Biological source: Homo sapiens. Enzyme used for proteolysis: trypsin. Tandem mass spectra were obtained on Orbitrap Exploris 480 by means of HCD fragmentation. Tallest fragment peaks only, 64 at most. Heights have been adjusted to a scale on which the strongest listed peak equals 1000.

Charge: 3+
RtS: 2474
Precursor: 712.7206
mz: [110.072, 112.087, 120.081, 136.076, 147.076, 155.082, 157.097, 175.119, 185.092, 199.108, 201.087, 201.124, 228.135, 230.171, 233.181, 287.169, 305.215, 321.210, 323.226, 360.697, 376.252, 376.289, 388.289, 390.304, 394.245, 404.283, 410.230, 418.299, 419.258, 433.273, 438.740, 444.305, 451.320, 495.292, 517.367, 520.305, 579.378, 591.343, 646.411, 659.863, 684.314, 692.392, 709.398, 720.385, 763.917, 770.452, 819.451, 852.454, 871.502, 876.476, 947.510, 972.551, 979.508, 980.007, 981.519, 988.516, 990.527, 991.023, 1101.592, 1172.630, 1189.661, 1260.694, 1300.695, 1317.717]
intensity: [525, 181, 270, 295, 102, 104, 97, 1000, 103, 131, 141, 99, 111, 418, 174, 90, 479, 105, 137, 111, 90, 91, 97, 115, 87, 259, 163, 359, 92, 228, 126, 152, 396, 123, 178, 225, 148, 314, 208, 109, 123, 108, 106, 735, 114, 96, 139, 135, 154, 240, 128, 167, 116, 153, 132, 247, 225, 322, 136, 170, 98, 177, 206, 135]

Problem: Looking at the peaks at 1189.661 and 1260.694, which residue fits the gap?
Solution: Peak-to-peak difference 71.033; matches alanine (A), residue mass 71.037.

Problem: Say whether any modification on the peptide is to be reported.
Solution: Yes, the peptide is modified: a TMTpro tag on the N-terminus.

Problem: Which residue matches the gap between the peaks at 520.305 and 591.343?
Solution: The peaks are 71.038 apart, matching alanine (A) with residue mass 71.037.

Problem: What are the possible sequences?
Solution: [+304.2071]-QSAEVGAAETTLTELRR
Chance of being right: 0.99

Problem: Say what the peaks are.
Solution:
m/z 175.119: y1
m/z 720.385: b4
m/z 305.215: cleaved tag
m/z 591.343: b3
m/z 876.476: b6
m/z 433.273: b1
m/z 520.305: b2
m/z 1300.695: y12-NH3
m/z 112.087: imm. R-NH3
m/z 1260.694: y11
m/z 1172.630: y10-NH3
m/z 972.551: y8-NH3
m/z 871.502: y7-NH3
m/z 444.305: y3
m/z 819.451: b5
m/z 1101.592: y9-NH3
m/z 852.454: y16++
m/z 1317.717: y12
m/z 981.519: b16++
m/z 947.510: b7
m/z 495.292: y8++
m/z 228.135: internal VGA
m/z 692.392: a4
m/z 1189.661: y10
m/z 770.452: y6-NH3
m/z 394.245: y6++

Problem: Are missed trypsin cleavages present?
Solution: Uncut after R16; total 1.

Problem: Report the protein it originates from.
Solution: Keratin, type I cytoskeletal 18 (KRT18, P05783), residues 285 to 301.

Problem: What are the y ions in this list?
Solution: y1, y3, y6, y8, y10, y11, y12 and y16.

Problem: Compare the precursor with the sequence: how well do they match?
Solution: Calculated m/z: 712.7242; error: -5.0 ppm.